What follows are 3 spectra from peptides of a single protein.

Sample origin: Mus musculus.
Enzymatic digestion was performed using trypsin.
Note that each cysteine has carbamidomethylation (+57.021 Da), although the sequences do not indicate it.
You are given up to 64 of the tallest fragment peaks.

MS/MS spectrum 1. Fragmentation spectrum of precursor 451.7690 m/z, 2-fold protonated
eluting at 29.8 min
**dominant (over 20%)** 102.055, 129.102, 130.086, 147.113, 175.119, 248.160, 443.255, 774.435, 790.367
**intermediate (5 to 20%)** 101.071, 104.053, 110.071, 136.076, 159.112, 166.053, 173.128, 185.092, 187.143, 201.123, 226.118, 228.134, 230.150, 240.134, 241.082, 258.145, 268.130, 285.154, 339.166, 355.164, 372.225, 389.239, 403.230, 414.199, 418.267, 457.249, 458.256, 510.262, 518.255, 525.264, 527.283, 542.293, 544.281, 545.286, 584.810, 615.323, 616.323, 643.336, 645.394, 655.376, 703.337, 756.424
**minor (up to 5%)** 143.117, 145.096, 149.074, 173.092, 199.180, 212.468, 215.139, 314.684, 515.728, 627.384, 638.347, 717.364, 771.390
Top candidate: KENLGITK, 0.99
Ions assigned: 102.055 E immonium | 129.102 y1-H2O | 130.086 y1-NH3 | 147.113 y1 | 201.123 y4-NH3++ | 230.150 a2 | 240.134 b2-H2O | 248.160 y2 | 258.145 b2 | 285.154 internal NLG | 314.684 y6-NH3++ | 355.164 b3-NH3 | 414.199 internal ENLG | 418.267 y4 | 443.255 parent-NH3++ | 525.264 b5-NH3 | 542.293 b5 | 627.384 y6-H2O | 638.347 b6-NH3 | 645.394 y6 | 655.376 b6 | 756.424 b7 | 774.435 y7
Further peaks fit a co-eluting peptide: LSGQDVER [z=2] - 175.119 y1 | 403.230 y3 | 518.255 y4 | 703.337 y6 | 790.367 y7

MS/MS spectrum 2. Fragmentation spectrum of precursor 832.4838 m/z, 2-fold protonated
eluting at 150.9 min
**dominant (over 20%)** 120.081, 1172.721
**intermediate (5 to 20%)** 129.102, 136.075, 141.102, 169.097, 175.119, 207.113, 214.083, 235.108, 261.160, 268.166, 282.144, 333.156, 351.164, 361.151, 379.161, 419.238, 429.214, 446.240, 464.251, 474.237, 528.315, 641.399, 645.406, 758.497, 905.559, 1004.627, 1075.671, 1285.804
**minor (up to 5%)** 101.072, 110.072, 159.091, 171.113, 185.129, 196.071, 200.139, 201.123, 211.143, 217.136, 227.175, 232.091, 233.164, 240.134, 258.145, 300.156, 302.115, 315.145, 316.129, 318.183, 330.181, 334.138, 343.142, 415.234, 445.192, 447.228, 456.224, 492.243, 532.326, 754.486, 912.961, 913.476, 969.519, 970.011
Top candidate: GSSFLPAVFILILMR, 0.99
Ions assigned: 120.081 F immonium | 141.102 internal PA-CO | 169.097 internal PA | 171.113 internal AV | 175.119 y1 | 207.113 internal SF-CO | 211.143 internal LP | 214.083 b3-H2O | 227.175 internal IL | 232.091 b3 | 233.164 internal FL-CO | 235.108 internal SF | 261.160 internal FL | 268.166 internal PAV | 318.183 internal AVF | 351.164 a4 | 361.151 b4-H2O | 379.161 b4 | 415.234 internal PAVF | 419.238 y3 | 464.251 a5 | 474.237 b5-H2O | 492.243 b5 | 528.315 internal PAVFI | 532.326 y4 | 641.399 internal PAVFIL | 645.406 y5 | 758.497 y6 | 905.559 y7 | 1004.627 y8 | 1075.671 y9 | 1172.721 y10 | 1285.804 y11

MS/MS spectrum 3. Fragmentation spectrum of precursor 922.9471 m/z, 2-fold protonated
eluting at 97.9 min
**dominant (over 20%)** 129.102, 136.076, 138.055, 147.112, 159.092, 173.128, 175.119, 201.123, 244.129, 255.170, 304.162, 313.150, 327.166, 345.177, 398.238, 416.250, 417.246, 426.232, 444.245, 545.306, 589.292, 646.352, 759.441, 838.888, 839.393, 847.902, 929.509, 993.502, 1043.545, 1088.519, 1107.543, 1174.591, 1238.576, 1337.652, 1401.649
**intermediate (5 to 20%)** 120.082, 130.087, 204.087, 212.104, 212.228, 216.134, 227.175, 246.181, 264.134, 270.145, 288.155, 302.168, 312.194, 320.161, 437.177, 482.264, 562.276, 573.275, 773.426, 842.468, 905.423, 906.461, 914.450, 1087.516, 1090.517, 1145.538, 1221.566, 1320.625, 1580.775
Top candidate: SLSGVYMNSM[+15.9949]LTQIER, 0.99
Ions assigned: 136.076 Y immonium | 173.128 a2 | 175.119 y1 | 201.123 b2 | 244.129 internal SGV | 270.145 b3-H2O | 288.155 b3 | 304.162 y2 | 320.161 internal GVY | 327.166 b4-H2O | 345.177 b4 | 416.250 a5 | 417.246 y3 | 426.232 b5-H2O | 444.245 b5 | 545.306 y4 | 589.292 b6-H2O | 646.352 y5 | 759.441 y6 | 842.468 y7-CH4SO | 929.509 y8-CH4SO | 993.502 y8 | 1043.545 y9-CH4SO | 1090.517 y9-NH3 | 1107.543 y9 | 1174.591 y10-CH4SO | 1221.566 y10-NH3 | 1238.576 y10 | 1337.652 y11-CH4SO | 1401.649 y11 | 1580.775 y14-CH4SO

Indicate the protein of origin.
Solute carrier organic anion transporter family member 1A1 (Slco1a1, Q9QXZ6).

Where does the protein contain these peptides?
SLSGVYMNSMLTQIER (34-49), KENLGITK (296-303), GSSFLPAVFILILMR (610-624).

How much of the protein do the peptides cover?
6% of the sequence (39 out of 670 residues).